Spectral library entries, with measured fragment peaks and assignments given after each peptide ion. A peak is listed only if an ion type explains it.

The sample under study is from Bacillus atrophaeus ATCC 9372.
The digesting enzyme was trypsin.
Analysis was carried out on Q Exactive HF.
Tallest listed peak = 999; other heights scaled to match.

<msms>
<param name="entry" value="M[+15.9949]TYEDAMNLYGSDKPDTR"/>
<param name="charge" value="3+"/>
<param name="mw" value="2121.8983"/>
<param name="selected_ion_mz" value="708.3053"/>
<productMz>175.119 185.091 221.094 246.090 249.089 276.166 488.242 616.342 633.311 734.348 734.851 791.861 847.878 856.384 875.416 937.899 938.408 1038.485 1151.554 1265.594</productMz>
<i>89 57 192 88 262 999 245 210 96 95 102 180 62 155 562 112 157 437 162 108</i>
<label>"y1" "b2-CH4SO" "a2" "internal-MN" "b2" "y2" "y4" "y5" "y11^2" "y13^2" "y13^2 13C" "y14^2" "y15-NH3^2" "y15^2" "y8" "y16^2" "y16^2 13C" "y9" "y10" "y11"</label>
</msms>
Confidence: 0.99

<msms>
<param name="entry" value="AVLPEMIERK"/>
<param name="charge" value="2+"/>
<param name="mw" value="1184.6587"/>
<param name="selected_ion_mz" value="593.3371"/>
<productMz>84.081 86.097 129.102 143.118 147.113 171.113 199.107 227.101 284.196 303.215 358.145 451.741 508.283 545.344 676.377 805.421 902.474 1015.557</productMz>
<i>167 790 289 347 94 759 69 194 53 60 60 999 232 72 276 160 973 130</i>
<label>"Imm-K-NH3" "Imm-L/I" "y1-H2O" "a2" "y1" "b2" "internal-PE-CO" "internal-PE" "b3" "y2" "internal-PEM" "y7^2" "y8^2" "y4" "y5" "y6" "y7" "y8"</label>
</msms>
Confidence: 0.99

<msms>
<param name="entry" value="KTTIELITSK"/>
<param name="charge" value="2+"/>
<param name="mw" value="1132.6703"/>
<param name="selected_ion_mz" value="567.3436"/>
<productMz>84.045 84.081 86.097 129.102 130.086 147.113 212.139 234.145 335.189 558.334 690.402 803.478 904.531 1005.577</productMz>
<i>74 820 535 999 113 232 69 116 120 135 103 102 227 233</i>
<label>"Imm-E-H2O" "Imm-K-NH3" "Imm-L/I" "y1-H2O" "y1-NH3" "y1" "b2-H2O" "y2" "y3" "p-H2O^2" "y6" "y7" "y8" "y9"</label>
</msms>
Confidence: 0.99

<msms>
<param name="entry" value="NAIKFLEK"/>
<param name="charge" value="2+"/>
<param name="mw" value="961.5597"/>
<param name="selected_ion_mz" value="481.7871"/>
<productMz>84.045 84.081 86.097 102.055 120.081 129.102 130.086 147.112 158.092 186.087 299.171 389.244 424.762 473.272 536.304 664.403 777.483</productMz>
<i>137 539 999 295 269 689 348 394 413 548 131 206 225 241 253 320 237</i>
<label>"Imm-E-H2O" "Imm-K-NH3" "Imm-L/I" "Imm-E" "Imm-F" "y1-H2O" "y1-NH3" "y1" "a2" "b2" "b3" "y3" "y7^2" "p-NH3^2" "y4" "y5" "y6"</label>
</msms>
Confidence: 0.99

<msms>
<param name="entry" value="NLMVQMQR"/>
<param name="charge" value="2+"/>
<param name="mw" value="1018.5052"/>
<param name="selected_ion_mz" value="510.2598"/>
<productMz>72.081 84.045 86.097 104.053 175.118 200.139 228.134 286.150 303.176 359.171 434.217 562.274 661.342 792.384</productMz>
<i>253 62 730 176 163 999 303 61 81 199 116 313 607 746</i>
<label>"Imm-V" "Imm-Q-NH3" "Imm-L/I" "Imm-M" "y1" "a2" "b2" "y2-NH3" "y2" "b3" "y3" "y4" "y5" "y6"</label>
</msms>
Confidence: 0.99